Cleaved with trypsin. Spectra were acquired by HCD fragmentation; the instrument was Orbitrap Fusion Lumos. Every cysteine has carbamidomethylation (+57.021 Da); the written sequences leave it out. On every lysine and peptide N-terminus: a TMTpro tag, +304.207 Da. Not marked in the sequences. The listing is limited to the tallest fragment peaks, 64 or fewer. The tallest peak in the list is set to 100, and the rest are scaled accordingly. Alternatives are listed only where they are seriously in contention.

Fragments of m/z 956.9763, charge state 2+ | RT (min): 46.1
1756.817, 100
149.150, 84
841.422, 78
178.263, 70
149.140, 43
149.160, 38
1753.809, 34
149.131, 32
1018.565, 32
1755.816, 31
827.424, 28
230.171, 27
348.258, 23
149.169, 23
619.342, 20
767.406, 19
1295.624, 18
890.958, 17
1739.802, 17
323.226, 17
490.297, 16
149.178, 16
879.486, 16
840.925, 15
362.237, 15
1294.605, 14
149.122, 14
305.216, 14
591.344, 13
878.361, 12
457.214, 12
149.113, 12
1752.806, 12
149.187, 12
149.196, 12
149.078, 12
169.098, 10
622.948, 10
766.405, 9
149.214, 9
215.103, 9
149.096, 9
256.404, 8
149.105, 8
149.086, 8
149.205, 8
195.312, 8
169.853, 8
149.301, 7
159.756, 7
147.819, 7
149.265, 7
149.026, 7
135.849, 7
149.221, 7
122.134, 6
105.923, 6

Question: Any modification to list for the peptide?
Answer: No, there is none to report.

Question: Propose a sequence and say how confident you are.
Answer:
- GQEFLRPCGTTEVD (almost certain)

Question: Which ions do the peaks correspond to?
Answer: 215.103 (y2-H2O), 305.216 (whole tag), 362.237 (b1), 490.297 (b2), 591.344 (a3), 619.342 (b3), 766.405 (b4), 767.406 (b11-H2O(2+)), 840.925 (b12(2+)), 878.361 (y8), 879.486 (b5), 1018.565 (b6-NH3), 1294.605 (y11)